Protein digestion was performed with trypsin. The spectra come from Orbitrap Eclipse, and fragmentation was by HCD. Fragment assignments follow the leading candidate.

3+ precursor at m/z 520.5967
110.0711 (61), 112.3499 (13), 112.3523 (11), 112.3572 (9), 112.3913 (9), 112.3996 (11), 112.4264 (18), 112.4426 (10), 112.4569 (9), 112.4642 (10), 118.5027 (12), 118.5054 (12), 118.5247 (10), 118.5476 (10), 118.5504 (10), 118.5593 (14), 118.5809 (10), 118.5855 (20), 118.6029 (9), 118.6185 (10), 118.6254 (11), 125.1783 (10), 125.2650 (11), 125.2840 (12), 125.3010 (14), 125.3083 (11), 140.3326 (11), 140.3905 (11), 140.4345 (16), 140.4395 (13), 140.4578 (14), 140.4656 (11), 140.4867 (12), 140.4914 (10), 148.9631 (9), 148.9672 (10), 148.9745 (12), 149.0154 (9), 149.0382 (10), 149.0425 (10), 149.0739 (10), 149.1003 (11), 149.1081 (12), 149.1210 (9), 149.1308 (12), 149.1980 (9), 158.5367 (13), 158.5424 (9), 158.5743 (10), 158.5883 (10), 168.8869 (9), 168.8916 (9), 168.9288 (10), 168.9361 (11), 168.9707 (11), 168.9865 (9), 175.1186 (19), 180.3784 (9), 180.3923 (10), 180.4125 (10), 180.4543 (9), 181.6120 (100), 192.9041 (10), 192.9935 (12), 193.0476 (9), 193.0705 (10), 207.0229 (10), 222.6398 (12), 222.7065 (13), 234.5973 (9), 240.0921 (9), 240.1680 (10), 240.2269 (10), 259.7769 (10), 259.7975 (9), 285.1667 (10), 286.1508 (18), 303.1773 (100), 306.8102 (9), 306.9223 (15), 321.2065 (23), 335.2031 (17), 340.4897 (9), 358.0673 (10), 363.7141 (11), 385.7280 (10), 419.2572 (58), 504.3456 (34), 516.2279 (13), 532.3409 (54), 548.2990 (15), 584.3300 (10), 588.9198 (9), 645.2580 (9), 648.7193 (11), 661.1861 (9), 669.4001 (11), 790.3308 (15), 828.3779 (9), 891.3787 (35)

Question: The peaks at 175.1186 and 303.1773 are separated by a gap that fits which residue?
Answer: Peak-to-peak difference 128.0587; matches glutamine (Q), residue mass 128.0586.

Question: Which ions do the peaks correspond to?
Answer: 175.1186 (y1), 303.1773 (y2), 790.3308 (y6), 891.3787 (y7), 419.2572 (b1), 532.3409 (b2), 669.4001 (b3), 335.2031 (b3(2+)), 385.7280 (b4(2+)), 285.1667 (y2-H2O), 286.1508 (y2-NH3), 504.3456 (a2), 110.0711 (Imm-H)

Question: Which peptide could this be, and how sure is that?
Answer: [TMTpro]-NIHTNEEDQR (95%)

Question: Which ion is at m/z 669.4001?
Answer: The peak at m/z 669.4001 comes from b3, that is, the first 3 residues (NIH), charge 1+.

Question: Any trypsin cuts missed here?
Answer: Count: 0.